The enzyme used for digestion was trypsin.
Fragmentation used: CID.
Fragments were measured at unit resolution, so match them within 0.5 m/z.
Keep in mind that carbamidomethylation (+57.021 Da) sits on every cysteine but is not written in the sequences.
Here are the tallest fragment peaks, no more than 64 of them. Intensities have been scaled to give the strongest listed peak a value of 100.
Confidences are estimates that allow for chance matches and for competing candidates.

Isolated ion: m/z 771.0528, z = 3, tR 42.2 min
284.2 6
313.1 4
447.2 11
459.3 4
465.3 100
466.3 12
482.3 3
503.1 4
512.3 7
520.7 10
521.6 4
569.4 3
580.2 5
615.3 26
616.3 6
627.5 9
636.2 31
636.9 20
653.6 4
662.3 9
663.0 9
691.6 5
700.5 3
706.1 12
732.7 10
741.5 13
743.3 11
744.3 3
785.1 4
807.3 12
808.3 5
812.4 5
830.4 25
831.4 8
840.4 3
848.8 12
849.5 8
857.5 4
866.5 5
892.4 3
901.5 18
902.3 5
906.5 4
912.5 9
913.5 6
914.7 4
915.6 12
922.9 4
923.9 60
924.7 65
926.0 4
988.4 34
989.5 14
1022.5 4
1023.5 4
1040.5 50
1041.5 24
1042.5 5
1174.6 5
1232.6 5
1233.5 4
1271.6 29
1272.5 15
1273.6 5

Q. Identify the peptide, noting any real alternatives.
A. DIK[+6.0201]HDPSLQPWSASYDPGSAK[+6.0201], 99%

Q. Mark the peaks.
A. y5 at 465.3, b16++ at 923.9, b9 at 1040.5, y10 at 988.4, y12++ at 636.2, y12 at 1271.6, b5 at 615.3, y8 at 830.4, b9 isotope at 1041.5, y9 at 901.5, y12 isotope at 1272.5, y10 isotope at 989.5, b13++ at 741.5, y16++ at 848.8, b12++ at 706.1, y5 isotope at 466.3, y7 at 743.3, y5-H2O at 447.2, b9++ at 520.7, b13-H2O++ or y20+++ at 732.7, b11++ at 662.3, b8 at 912.5, y8 isotope at 831.4, b5 isotope at 616.3, b8 isotope at 913.5, y9 isotope at 902.3, y11 at 1174.6, b15++ at 866.5, y6 at 580.2, y8-H2O at 812.4, b14++ at 785.1, b9-NH3 at 1023.5, b15-H2O++ at 857.5, y17++ at 906.5, b9-H2O at 1022.5, y7 isotope at 744.3, b4-H2O at 482.3, y13++ at 700.5, b10++ at 569.4

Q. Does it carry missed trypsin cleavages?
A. There are none.